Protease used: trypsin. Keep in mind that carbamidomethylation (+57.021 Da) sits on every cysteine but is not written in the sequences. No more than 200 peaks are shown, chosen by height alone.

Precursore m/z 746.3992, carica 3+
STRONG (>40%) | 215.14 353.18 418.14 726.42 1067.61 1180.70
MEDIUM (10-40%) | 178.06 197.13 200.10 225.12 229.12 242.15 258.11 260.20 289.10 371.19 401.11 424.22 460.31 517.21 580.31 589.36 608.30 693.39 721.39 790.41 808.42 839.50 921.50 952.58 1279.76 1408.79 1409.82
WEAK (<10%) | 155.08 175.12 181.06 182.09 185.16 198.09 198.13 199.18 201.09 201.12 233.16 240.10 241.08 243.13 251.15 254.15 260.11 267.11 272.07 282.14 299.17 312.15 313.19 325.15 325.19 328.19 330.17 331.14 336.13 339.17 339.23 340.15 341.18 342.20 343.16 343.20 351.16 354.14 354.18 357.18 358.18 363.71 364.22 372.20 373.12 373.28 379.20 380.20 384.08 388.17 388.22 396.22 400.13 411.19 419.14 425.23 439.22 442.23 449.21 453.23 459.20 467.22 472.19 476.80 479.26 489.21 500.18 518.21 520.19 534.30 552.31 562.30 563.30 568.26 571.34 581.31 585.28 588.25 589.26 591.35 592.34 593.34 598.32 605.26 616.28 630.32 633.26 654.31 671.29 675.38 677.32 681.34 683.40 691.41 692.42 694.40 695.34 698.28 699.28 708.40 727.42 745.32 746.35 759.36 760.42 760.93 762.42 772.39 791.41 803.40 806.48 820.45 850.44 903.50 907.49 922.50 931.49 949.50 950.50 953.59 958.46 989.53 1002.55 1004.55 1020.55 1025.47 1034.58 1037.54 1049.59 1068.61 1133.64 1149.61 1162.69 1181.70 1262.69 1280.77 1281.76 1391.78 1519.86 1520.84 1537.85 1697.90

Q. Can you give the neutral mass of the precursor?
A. Computed: 2236.176 Da. Method: (m/z − 1.00728) × 3.

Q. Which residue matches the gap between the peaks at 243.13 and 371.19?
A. They sit 128.06 apart, and that matches glutamine (Q) (residue mass 128.06).

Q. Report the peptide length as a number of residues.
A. 19 amino acid residues.

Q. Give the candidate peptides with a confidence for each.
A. ELQAVCQEVLDLLHESLLK - 99%

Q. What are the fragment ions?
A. int(QA) 200.10, int(SL) 201.12, a2 215.14, b2-H2O 225.12, int(EV) 229.12, int(QE-H2O) 240.10, int(LQ) 242.15, b2 243.13, int(LH) 251.15, int(QE) 258.11, int(VC) 260.11, y2 260.20, int(HE) 267.11, int(CQ) 289.10, int(QAV) 299.17, int(ESL-H2O) 312.15, int(LQA) 313.19, int(VLD) 328.19, int(ESL) 330.17, int(AVC) 331.14, int(QEV-H2O) 339.17, int(EVL) 342.20, a3 343.20, b3-H2O 353.18, int(HES) 354.14, b3-H2O isotope 354.18, int(QEV) 357.18, int(QEV) isotope 358.18, y6++ 363.71, b3 371.19, b3 isotope 372.20, y3 373.28, int(LHE) 380.20, int(VCQ) 388.17, int(CQE-H2O) 400.13, int(CQE) 418.14, int(CQE) isotope 419.14, b4-H2O 424.22, b4-H2O isotope 425.23, b4 442.23, int(QAVC) 459.20, y4 460.31, int(LHES) 467.22, y8++ 476.80, int(DLLH) 479.26, int(VCQE) 517.21, int(VCQE) isotope 518.21, y9++ 534.30, y5-H2O 571.34, y5 589.36, y6-H2O 708.40, y6 726.42, y6 isotope 727.42, y13-NH3++ 760.42, y13-NH3++ isotope 760.93, y7 839.50, y8 952.58, y8 isotope 953.59, y17-NH3++ 989.53, b18-NH3++ 1037.54, y9-H2O 1049.59, y9 1067.61, y9 isotope 1068.61, y10-H2O 1162.69, y10 1180.70, y10 isotope 1181.70, y11 1279.76, y11 isotope 1280.77, y12-NH3 1391.78

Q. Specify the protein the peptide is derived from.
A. 14-3-3 protein, putative (G4LWW0), residues 99 to 117.

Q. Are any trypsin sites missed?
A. Missed sites: 0.